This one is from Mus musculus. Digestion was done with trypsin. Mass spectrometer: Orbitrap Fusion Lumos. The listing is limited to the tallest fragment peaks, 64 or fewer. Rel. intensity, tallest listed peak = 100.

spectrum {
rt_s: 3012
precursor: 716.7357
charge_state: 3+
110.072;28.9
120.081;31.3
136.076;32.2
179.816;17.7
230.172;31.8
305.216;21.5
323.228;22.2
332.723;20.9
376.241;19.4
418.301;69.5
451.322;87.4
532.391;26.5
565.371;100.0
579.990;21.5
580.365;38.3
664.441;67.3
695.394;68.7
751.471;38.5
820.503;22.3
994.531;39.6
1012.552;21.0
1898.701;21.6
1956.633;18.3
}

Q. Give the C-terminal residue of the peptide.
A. K, that is, lysine.

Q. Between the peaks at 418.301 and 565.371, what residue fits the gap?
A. The interval measures 147.070 and matches phenylalanine (F), residue mass 147.068.

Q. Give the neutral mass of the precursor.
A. Evaluating 3 × (m/z − 1.00728) gives 2147.185 Da.

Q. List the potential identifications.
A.
  (+304.21)-LFVSC(+57.02)TIQSIDEK(+304.21) | 0.99

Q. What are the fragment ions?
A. b2 (565.37), y1 (451.32), b1 (418.30), y3 (695.39), b3 (664.44), b4 (751.47), y2 (580.37), F immonium (120.08), intact tag (305.22), b6 (1012.55)

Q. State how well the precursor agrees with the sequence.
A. The computed m/z is 716.7337; the error is therefore +2.8 ppm.

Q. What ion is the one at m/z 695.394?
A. The ion observed at m/z 695.394 is y3. It represents the last 3 residues (DEK), charge 1+.